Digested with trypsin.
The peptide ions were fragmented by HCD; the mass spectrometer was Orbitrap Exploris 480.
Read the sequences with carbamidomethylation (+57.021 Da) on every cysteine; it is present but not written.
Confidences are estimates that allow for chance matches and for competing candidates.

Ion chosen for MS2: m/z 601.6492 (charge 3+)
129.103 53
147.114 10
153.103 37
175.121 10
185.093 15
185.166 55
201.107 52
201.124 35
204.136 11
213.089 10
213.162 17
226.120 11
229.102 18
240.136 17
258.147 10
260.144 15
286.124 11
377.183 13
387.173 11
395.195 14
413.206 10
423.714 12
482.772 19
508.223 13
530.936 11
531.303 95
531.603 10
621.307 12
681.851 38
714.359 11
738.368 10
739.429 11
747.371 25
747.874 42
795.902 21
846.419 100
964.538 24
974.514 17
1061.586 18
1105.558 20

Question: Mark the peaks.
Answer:
y7	846.419
a2	185.166
y1-H2O	129.103
y13(2+)+i	747.874
y12(2+)	681.851
y13(2+)	747.371
y14(2+)	795.902
y9	1105.558
int GTV-H2O	240.136
b2	213.162
y8	974.514
y4	508.223
y7(2+)	423.714
y5	621.307
y14(3+)	530.936
int PMGT	387.173
int PMG	286.124
int GTV	258.147
y13-H2O(2+)	738.368
y1	147.114

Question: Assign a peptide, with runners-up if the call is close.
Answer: IVPMGTVMKPQICNSK
How sure: 99%
Other possibilities: none found